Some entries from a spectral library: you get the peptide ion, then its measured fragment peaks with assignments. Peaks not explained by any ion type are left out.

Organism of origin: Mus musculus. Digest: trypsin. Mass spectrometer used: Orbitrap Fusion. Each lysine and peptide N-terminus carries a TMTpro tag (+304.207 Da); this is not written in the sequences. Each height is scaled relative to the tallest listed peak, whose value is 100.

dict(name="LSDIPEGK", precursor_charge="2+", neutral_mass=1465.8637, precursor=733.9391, mz=[305.216,390.304,418.300,451.321,505.332,508.343,620.360,847.525,1049.582], abundance=[18,8,21,12,8,26,100,11,9], ann=["cleaved tag","a1+","b1+","y1+","b2+","y2+","b3+","y5+","y7+"])
ID confidence: high

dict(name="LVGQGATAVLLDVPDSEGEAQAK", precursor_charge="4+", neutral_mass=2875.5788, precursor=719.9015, mz=[213.088,300.120,342.203,418.300,429.162,451.322,517.369,522.359,574.389,615.227,633.393,650.418,659.336,668.342,702.449,759.470,830.508,907.519,1002.594,1101.662], abundance=[23,28,35,42,21,88,64,100,18,17,19,32,20,34,60,40,34,28,29,27], ann=["internal-PD","internal-PDS","internal-LLD","b1+","internal-PDSE","y1+","b2+","y2+","b3+","internal-PDSEGE","y3-NH3+","y3+","y10-H2O++","y10++","b4+","b5+","b6+","y6+","b8+","b9+"])
ID confidence: very high

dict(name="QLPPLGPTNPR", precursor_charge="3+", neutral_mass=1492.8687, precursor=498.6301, mz=[255.146,272.173,305.216,433.275,546.359,584.316,641.339,754.422,851.477], abundance=[14,12,16,100,89,18,43,19,47], ann=["y2-NH3+","y2+","cleaved tag","b1+","b2+","y5+","y6+","y7+","y8+"])
ID confidence: very high